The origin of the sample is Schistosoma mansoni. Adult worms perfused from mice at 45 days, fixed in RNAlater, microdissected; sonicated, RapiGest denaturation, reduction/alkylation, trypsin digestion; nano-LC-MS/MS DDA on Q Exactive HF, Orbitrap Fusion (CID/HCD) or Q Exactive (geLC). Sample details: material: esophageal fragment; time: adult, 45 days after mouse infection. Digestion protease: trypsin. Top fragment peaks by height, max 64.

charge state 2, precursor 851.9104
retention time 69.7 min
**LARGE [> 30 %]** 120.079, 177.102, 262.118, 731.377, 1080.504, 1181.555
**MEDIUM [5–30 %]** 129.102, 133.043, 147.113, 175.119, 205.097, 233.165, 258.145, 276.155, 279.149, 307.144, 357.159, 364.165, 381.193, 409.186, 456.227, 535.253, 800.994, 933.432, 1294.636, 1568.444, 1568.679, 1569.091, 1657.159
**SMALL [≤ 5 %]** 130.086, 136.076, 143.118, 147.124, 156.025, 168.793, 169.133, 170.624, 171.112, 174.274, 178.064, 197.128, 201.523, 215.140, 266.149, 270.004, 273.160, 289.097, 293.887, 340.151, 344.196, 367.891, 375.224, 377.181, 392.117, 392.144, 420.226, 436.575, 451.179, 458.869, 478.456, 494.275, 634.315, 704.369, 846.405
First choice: GFGFITFSDPVC(cam)VEK [99%]
Molecular formula: C79H115N17O23S | Monoisotopic mass: 1701.8072 Da | Mass error: -0.6 ppm | Intensity explained: 75% | Bonds covered: 13 of 14 | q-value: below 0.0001 | Organism: Schistosoma mansoni | Observed mass: 1701.806 Da | Residues whose order the peaks leave open: G1-F2
Identified fragments: 120.079 [imm(F)] | 129.102 [y(1)-H2O+] | 130.086 [y(1)-NH3+] | 133.043 [imm(C(cam))] | 147.113 [y(1)+] | 169.133 [int PV-CO] | 177.102 [a(2)+] | 197.128 [int PV] | 205.097 [b(2)+] | 215.140 [int IT] | 258.145 [y(2)-H2O+] | 262.118 [b(3)+] | 276.155 [y(2)+] | 357.159 [int PVC(cam)] | 375.224 [y(3)+] | 381.193 [a(4)+] | 409.186 [b(4)+] | 451.179 [int TFSD] | 456.227 [int PVC(cam)V] | 535.253 [y(4)+] | 634.315 [y(5)+] | 731.377 [y(6)+] | 846.405 [y(7)+] | 933.432 [y(8)+] | 1080.504 [y(9)+] | 1181.555 [y(10)+] | 1294.636 [y(11)+]